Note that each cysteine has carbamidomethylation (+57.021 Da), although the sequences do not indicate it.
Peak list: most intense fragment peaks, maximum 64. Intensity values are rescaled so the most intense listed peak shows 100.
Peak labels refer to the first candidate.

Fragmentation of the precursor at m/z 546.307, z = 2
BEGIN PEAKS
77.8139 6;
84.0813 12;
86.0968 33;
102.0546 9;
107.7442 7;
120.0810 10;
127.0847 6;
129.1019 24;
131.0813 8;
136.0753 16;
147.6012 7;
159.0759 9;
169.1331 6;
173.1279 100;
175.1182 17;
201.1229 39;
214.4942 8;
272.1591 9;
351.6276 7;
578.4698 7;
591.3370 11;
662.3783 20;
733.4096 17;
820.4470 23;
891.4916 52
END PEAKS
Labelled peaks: {"86.10": "immonium L/I", "131.08": "internal-AS-28", "159.08": "internal-AS", "173.13": "a2", "175.12": "y1", "201.12": "b2", "272.16": "b3", "591.34": "y5", "662.38": "y6", "733.41": "y7", "820.45": "y8", "891.49": "y9"}
Rank 1: SIASAATTLTR [99%]
Mods: none
Formula: C45H82N14O17
Calculated monoisotopic mass: 1090.5982 Da
Matched intensity: 73%
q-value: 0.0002
Protein match: Phytanoyl-CoA dioxygenase family protein (ASPBRDRAFT_48384, A0A1L9U5C8)
Protein positions: 32-42
Protein's organism: Aspergillus brasiliensis
Stretches of unproven order: S1-I2, T7-T10

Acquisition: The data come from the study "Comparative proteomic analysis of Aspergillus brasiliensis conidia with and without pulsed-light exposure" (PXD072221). Sample species: Aspergillus brasiliensis CBS 101740. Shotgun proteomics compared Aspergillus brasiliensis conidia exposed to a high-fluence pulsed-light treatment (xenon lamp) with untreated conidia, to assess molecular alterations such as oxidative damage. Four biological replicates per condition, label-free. The sample: strain: CBS 101740; material: conidia; treatment: pulsed light; dose: 1.24 J/cm2. The proteins were cleaved with trypsin. Instrument | Q Exactive HF.